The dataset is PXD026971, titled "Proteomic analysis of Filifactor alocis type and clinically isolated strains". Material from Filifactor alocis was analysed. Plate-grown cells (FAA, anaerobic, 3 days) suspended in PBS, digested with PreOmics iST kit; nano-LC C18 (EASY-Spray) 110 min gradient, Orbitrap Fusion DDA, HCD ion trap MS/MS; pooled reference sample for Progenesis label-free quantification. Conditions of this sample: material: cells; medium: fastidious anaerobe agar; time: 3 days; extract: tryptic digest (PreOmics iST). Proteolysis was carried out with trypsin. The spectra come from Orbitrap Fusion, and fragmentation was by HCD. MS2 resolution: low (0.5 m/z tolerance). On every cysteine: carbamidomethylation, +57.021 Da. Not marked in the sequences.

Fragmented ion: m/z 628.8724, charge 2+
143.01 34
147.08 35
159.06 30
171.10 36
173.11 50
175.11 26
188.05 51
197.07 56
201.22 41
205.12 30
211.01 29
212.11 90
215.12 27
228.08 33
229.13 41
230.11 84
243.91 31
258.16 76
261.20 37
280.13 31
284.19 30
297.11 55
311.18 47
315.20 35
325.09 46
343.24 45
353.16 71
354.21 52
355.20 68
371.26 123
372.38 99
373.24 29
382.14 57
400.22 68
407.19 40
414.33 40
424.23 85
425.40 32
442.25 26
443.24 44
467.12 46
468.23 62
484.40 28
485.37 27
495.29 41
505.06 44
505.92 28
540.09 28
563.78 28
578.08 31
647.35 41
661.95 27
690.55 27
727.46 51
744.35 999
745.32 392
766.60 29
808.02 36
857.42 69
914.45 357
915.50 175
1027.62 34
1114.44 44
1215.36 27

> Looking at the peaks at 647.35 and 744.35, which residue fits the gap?
The spacing of 97.00 matches proline (P), whose residue mass is 97.05.

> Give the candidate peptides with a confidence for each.
AASLGLPYLPVR (almost certain, 99%)

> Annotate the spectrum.
744.35 -> y6 | 745.32 -> y6 iso1 | 914.45 -> y8 | 915.50 -> y8 iso1 | 371.26 -> y3 | 212.11 -> b3-H2O | 230.11 -> b3 | 353.16 -> y3-H2O | 857.42 -> y7 | 400.22 -> b5 | 382.14 -> b5-H2O | 727.46 -> y6-NH3 | 325.09 -> b4-H2O | 343.24 -> b4 | 647.35 -> y5 | 495.29 -> b6-H2O | 315.20 -> a4 | 143.01 -> b2 | 1027.62 -> y9 | 484.40 -> y4 | 175.11 -> y1

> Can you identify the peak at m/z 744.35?
Ion y6 is the peak at m/z 744.35: the last 6 residues (PYLPVR), charge 1+.